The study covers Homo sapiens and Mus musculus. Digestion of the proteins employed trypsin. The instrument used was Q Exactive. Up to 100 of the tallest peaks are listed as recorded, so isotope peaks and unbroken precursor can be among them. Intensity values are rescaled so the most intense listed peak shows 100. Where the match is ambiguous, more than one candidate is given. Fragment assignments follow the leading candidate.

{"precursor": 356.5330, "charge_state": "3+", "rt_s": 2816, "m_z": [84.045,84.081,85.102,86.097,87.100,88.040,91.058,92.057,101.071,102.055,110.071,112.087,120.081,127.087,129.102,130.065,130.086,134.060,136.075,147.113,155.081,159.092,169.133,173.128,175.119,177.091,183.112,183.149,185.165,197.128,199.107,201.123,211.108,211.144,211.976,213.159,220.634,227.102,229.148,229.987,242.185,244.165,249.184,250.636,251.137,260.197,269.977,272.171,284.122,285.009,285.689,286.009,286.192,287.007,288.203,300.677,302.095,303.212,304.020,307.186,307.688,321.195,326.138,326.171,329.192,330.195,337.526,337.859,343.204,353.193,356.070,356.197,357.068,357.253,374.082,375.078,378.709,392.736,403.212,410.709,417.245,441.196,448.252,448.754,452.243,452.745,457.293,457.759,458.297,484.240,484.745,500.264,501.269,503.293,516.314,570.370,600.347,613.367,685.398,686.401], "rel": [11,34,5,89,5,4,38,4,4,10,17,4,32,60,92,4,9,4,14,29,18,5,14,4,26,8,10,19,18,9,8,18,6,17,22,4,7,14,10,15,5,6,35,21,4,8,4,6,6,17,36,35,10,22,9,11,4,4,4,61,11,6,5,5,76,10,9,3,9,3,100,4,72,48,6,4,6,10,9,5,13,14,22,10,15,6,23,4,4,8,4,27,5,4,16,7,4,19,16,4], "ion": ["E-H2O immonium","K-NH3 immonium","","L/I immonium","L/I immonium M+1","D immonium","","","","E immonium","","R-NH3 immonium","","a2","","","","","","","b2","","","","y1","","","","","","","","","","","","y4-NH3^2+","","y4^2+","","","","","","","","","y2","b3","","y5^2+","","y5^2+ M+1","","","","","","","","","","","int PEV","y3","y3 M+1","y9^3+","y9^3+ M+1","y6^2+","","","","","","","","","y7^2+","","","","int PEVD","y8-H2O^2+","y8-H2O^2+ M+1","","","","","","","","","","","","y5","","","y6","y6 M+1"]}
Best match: GPEVDLKGPR [almost certain]
PTMs: none; Theoretical neutral mass: 1066.5771 Da; Precursor error: +0.1 ppm; Protein: Neuroblast differentiation-associated protein AHNAK (AHNAK, Q09666); Location: 4880-4889; Species: Homo sapiens; Observed mass: 1066.577 Da; Order taken from the database: none